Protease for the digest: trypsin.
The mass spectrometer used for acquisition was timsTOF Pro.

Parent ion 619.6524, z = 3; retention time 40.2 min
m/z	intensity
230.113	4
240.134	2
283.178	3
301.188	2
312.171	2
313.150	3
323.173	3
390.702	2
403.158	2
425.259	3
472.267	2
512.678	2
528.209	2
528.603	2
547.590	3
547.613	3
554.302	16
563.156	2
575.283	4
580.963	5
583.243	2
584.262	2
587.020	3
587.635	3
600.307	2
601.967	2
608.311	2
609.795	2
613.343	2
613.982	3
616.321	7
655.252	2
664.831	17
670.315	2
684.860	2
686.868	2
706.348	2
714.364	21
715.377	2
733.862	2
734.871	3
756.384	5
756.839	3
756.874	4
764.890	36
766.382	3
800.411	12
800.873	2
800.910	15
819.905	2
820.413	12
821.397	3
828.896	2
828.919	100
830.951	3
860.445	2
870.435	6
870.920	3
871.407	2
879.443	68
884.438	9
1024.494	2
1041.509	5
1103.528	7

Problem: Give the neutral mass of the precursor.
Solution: The m/z less the proton mass (1.00728), all multiplied by 3, is 1855.935 Da.

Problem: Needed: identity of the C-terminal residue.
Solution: The residue is arginine (R).

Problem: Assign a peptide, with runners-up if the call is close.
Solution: VTGATVMRPFQDEIHR
Confidence: almost certain, 99%

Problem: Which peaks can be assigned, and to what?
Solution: y14++ 828.92, y15++ 879.44, y12++ 764.89, y11++ 714.36, y10++ 664.83, y4+ 554.30, y13++ M+1 800.91, y13++ 800.41, y14-NH3++ 820.41, y15-H2O++ 870.44, y8+ 1041.51, y12-NH3++ 756.38, TGA internal 230.11, y3+ 425.26, parent-NH3+++ 613.98, y15-NH3++ 870.92, b3-H2O+ 240.13, y14-H2O++ 819.91, y8-NH3+ 1024.49

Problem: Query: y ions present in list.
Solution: y3, y4, y8, y10, y11, y12, y13, y14 and y15.

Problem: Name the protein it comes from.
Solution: Sperm-associated antigen 17 (OXD698_LOCUS2247, A0A818ICS9, Adineta steineri), residues 1589 to 1604; it is shared, with other genes numbering 6.

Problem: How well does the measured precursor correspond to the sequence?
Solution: We calculate m/z 619.6527, so the error is -0.5 ppm.

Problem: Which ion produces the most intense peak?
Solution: What appears at m/z 828.919 is y14++, namely the last 14 residues (GATVMRPFQDEIHR), charge 2+.